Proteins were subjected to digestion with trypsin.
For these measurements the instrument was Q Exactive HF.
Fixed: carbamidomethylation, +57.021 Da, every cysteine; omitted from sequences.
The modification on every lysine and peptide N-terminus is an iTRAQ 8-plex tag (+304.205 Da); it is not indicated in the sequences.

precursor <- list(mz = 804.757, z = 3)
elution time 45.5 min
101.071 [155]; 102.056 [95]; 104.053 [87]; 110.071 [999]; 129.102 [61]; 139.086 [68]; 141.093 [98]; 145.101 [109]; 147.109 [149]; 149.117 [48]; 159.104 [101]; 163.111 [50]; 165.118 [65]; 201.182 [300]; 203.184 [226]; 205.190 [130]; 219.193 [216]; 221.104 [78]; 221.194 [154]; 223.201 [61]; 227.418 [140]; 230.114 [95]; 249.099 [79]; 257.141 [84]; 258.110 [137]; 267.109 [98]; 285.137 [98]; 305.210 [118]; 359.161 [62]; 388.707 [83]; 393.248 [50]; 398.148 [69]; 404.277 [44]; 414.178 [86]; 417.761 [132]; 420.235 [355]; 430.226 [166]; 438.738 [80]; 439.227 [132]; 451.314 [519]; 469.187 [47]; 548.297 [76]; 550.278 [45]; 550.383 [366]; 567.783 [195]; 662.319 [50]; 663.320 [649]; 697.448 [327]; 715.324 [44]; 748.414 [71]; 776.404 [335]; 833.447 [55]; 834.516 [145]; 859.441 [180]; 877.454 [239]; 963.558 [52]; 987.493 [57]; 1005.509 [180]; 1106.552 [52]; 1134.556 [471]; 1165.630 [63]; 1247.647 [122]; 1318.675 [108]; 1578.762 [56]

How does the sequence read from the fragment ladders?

In neutral form, the 3+ precursor at m/z 804.757 has a mass of 2411.249 Da.

y series read C-terminus first; origin at water plus a proton (19.018):
y1 451.314: +432.296 = K(+304.21)
y2 550.383: +99.069 = V
y3 697.448: +147.065 = F
y4 834.516: +137.068 = H
y5 963.558: +129.042 = E
y7 1165.630: +202.072 = a gap (could be A + M, or D + S, in either order)
Whole peptide (MH+) minus the last y ion: 1246.63 = a gap, not read here

b ladder, starting at 1.007 for a proton, read from the N-terminus:
b1 420.235: +419.228 = D with the terminal +304.21
b2 548.297: +128.062 = Q
b3 663.320: +115.023 = D
b4 776.404: +113.084 = L/I
b5 877.454: +101.050 = T
b6 1005.509: +128.055 = Q
b7 1134.556: +129.047 = E
b8 1247.647: +113.091 = L/I
b9 1318.675: +71.028 = A
b11 1578.762: +260.087 = a gap (could be E + M, in either order)

b 1318.675 plus y 963.558 differs from the neutral mass plus two protons by 131.03 = M

For the matched peptide, DQDLTQEIAMEHFVK, the calculated mass is 2411.262 Da. Telling L from I takes more than these masses.

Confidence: 0.99
Peak identities:
101.071 → imm(Q)
102.056 → imm(E)
104.053 → imm(M)
110.071 → imm(H)
230.114 → internal TQ
249.099 → internal EH-H2O
267.109 → internal EH
305.210 → tag ion
398.148 → internal MEH
414.178 → internal EHF
417.761 → y4²⁺
420.235 → b1
451.314 → y1
469.187 → internal AMEH
548.297 → b2
550.383 → y2
663.320 → b3
697.448 → y3
748.414 → a4
776.404 → b4
834.516 → y4
859.441 → b5-H2O
877.454 → b5
963.558 → y5
987.493 → b6-H2O
1005.509 → b6
1106.552 → a7
1134.556 → b7
1165.630 → y7
1247.647 → b8
1318.675 → b9
1578.762 → b11